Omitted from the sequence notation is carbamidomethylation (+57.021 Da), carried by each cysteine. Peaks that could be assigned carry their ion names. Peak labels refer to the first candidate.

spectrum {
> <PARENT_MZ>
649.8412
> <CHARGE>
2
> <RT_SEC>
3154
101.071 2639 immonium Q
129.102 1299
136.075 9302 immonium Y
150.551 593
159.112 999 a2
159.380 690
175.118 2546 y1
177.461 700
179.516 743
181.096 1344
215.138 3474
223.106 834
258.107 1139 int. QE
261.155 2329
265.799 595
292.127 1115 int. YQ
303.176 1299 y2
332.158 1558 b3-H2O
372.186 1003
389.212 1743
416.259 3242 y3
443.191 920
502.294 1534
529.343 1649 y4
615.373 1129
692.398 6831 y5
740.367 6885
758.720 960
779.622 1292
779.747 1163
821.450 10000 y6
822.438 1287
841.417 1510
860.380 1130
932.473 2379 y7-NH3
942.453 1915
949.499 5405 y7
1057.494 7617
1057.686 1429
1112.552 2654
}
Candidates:
  VSYQEYLLQR (confidence 0.99)
PTMs: none
Chemical formula: C59H91N15O18
Monoisotopic mass: 1297.6667 Da
Precursor error: +0.9 ppm
Measured neutral mass: 1297.668 Da

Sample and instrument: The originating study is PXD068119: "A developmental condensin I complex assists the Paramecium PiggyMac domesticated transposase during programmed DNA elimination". The sample analysed here came from Paramecium tetraurelia. Proteins were proteolysed with trypsin. Instrument = timsTOF Pro 2.